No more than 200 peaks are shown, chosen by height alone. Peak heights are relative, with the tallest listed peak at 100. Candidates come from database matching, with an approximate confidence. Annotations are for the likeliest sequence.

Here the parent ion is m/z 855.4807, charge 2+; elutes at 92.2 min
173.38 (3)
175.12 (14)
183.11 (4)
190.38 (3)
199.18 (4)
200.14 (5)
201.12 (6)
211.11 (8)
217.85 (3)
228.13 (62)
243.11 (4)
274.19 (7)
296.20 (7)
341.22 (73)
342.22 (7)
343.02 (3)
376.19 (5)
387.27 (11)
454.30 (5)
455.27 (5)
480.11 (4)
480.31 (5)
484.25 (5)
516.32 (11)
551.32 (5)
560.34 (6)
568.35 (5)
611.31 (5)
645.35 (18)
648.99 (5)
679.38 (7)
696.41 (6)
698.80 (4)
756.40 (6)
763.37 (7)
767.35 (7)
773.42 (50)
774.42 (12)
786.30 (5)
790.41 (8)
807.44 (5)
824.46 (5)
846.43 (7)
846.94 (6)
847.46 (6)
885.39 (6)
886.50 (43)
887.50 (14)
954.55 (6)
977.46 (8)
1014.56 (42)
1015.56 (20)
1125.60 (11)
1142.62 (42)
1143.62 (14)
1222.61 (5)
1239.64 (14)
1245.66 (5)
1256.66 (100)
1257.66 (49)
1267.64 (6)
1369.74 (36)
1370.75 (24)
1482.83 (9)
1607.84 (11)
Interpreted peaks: y10 (1256.66), b3 (341.22), b2 (228.13), y6 (773.42), y10 isotope (1257.66), y7 (886.50), y9 (1142.62), y8 (1014.56), y11 (1369.74), y11 isotope (1370.75), y8 isotope (1015.56), y5 (645.35), y9 isotope (1143.62), y1 (175.12), y7 isotope (887.50), y10-NH3 (1239.64), y6 isotope (774.42), y4 (516.32), y3 (387.27), y12 (1482.83), b2-NH3 (211.11), y2 (274.19), b6-NH3 (679.38), b3 isotope (342.22), b6 (696.41), y6-NH3 (756.40), internal NLLN (455.27), b5-NH3 (551.32), b7 (824.46), b4 (454.30), a2 (200.14), b7-NH3 (807.44), b5 (568.35), internal NQ (243.11)
Potential peptides:
* INLLNQQIQEELVR	99%
Modifications: none | Formula: C74H128N22O24 | Calculated mass: 1708.9472 Da | Explained intensity: 81% | Residues the ladder does not order: I1-N2

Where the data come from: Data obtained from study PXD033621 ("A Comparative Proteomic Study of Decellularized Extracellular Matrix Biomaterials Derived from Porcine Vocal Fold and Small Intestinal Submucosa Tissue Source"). The sample is from Sus scrofa. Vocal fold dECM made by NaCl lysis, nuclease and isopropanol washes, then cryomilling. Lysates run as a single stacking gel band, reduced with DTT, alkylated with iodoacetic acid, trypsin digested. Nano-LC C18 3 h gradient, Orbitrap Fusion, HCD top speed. Experimental condition: material: vocal fold; treatment: decellularized. Protein cleavage by trypsin. Analysis was carried out on Orbitrap Fusion.